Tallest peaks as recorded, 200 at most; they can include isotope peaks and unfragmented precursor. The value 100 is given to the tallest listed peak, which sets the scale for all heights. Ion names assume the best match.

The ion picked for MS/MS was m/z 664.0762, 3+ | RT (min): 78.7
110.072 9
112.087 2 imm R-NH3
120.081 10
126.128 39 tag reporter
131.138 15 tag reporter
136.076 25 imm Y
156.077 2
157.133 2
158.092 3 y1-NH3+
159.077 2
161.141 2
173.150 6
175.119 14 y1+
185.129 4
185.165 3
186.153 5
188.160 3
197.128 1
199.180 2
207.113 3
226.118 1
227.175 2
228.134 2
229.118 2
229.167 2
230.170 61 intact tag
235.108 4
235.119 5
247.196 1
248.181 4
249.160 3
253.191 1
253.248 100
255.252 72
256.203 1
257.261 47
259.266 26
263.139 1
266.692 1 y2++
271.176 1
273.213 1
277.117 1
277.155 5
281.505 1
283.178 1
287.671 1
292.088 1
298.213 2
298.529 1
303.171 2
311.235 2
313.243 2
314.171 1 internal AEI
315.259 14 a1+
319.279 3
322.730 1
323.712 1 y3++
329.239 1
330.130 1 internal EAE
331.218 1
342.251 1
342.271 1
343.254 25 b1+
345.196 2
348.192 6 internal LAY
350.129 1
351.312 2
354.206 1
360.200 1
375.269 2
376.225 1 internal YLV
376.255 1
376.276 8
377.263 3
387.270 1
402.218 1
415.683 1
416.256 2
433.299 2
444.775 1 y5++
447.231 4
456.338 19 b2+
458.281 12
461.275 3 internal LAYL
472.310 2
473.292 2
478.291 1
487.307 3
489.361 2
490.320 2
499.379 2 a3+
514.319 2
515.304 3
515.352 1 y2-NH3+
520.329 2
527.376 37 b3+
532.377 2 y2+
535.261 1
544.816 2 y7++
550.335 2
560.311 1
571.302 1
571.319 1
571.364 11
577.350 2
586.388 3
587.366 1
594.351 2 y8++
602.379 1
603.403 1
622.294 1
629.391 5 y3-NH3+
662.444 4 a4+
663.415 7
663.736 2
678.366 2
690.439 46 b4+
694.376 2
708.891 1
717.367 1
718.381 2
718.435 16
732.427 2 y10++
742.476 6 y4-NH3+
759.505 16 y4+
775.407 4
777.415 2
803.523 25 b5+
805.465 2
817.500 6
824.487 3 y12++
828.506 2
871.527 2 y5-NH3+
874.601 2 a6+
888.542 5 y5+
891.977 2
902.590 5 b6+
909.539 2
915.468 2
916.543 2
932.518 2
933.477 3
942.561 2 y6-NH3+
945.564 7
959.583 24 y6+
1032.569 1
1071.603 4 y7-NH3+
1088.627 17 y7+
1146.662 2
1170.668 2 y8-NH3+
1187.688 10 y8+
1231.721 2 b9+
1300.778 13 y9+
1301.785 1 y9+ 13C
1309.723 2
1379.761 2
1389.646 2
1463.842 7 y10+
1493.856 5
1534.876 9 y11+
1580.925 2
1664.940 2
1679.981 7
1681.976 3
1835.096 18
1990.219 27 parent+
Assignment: [+229.1629]-LLAYLVEAEINK[+229.1629]R (99%)
Molecular formula: C86[13C]8H158N20[15N]2O24; Calculated mass: 1989.2028 Da; Precursor mass error: +2.0 ppm; Matched intensity: 48%; Bond coverage: 12 of 12; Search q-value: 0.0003; Neutral mass: 1989.207 Da

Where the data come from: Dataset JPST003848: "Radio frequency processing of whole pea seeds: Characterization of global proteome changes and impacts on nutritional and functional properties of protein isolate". Sample source (organism): Lathyrus oleraceus subsp. oleraceus. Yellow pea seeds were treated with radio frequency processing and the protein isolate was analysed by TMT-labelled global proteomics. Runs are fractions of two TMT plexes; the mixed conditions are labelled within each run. Sample details: material: seed protein isolate. The peptides result from digestion with trypsin. Instrument of acquisition: Q Exactive.